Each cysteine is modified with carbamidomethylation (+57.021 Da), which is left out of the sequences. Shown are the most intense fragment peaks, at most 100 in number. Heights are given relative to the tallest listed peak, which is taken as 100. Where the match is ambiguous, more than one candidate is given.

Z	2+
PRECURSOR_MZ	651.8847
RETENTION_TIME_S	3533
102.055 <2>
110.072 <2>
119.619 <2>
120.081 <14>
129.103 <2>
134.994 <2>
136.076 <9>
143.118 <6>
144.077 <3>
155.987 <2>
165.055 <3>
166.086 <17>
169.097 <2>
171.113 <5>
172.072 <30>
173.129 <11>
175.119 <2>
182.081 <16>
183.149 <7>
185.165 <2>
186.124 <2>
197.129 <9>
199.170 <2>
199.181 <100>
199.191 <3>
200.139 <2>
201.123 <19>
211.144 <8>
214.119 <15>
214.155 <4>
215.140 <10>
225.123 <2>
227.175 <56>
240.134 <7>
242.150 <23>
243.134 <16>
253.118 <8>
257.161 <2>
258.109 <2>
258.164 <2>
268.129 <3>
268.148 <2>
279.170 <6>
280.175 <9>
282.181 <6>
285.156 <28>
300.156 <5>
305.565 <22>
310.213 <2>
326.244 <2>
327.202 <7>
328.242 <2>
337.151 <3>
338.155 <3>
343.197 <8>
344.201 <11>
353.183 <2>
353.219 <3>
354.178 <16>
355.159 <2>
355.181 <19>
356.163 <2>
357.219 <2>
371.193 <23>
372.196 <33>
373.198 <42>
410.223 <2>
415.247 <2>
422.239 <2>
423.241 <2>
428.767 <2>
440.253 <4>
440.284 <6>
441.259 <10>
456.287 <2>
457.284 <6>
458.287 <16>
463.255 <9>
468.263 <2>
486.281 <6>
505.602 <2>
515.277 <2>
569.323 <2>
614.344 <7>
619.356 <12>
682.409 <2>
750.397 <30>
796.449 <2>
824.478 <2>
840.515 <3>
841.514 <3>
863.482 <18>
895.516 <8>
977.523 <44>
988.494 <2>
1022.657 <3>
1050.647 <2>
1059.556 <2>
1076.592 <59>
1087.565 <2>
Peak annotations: 182.081 (y1 +Y) | 253.118 (y2 +A) | 463.255 (y4 +PL) | 619.356 (y5 +R) | 750.397 (y6 +M) | 863.482 (y7 +L) | 977.523 (y8 +N) | 1076.592 (y9 +V) | 227.175 (b2 +LI) | 326.244 (b3 +V) | 440.284 (b4 +N) | 840.515 (b7 +LMR) | 1050.647 (b9 +PL) | 199.181 (a2) | 1022.657 (a9) | 282.181 (int(PLA)) | 327.202 (int(IVN)) | 515.277 (int(NLMR)) | 136.076 (Y immonium)
Peptide candidates:
1. LIVNLMRPLAY: near certain
Molecular formula: C61H103N15O14S; Monoisotopic mass: 1301.7530 Da; Share of listed intensity explained: 40%; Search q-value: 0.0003; Measured neutral mass: 1301.755 Da; Order not shown by the fragments: P8-L9

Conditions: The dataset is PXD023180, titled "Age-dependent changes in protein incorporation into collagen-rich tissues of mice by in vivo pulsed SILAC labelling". The sample was prepared from Mus musculus. Conditions of this sample: treatment: pulsed SILAC heavy lysine diet. Protease: trypsin. Precursors were fragmented using HCD.